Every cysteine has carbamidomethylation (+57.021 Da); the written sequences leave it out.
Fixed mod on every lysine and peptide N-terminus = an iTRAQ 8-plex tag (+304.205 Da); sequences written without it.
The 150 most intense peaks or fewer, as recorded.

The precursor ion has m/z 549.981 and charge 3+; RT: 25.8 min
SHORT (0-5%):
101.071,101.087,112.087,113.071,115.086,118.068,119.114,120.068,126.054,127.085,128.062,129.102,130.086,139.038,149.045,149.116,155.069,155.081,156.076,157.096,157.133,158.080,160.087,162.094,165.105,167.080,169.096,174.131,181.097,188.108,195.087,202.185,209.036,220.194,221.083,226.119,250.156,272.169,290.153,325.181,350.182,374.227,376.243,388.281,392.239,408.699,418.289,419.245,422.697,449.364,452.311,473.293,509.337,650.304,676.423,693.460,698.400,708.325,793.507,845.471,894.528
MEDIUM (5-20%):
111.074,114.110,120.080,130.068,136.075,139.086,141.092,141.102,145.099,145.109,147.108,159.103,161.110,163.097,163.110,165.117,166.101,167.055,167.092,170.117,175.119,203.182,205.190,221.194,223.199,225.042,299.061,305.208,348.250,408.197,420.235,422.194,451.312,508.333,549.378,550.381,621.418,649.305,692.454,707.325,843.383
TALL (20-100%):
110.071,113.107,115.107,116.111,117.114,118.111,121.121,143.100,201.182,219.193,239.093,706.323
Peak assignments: {"451.312": "y1", "508.333": "y2", "621.418": "y3", "692.454": "y4", "420.235": "b1", "649.305": "b3", "706.323": "b4", "843.383": "b5", "422.194": "b5^2", "392.239": "a1", "110.071": "H immonium", "305.208": "whole tag", "113.107": "reporter ion", "114.110": "reporter ion", "115.107": "reporter ion", "116.111": "reporter ion", "117.114": "reporter ion", "118.111": "reporter ion", "119.114": "reporter ion", "121.121": "reporter ion", "111.074": "H immonium isotope", "422.697": "b5^2 isotope", "452.311": "y1 isotope", "509.337": "y2 isotope", "650.304": "b3 isotope", "693.460": "y4 isotope", "707.325": "b4 isotope", "708.325": "b4 2nd isotope"}
Top candidate: DNDGHLALGK (0.99)
Molecular formula: C57[13C]14H118N20[15N]2O22
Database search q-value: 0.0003
Species: Drosophila melanogaster
Order taken from the database: N2-D3

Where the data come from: Sampled organism(s): Drosophila melanogaster. Recorded for this sample: material: male reproductive system (testis, accessory gland, ejaculatory duct, ejaculatory bulb); extract: TiO2 phosphopeptide enrichment; mixed conditions: Wolbachia wMel-infected and uninfected males, 3 replicates each. The protease used was trypsin. Spectra from Q Exactive HF, fragmentation method HCD.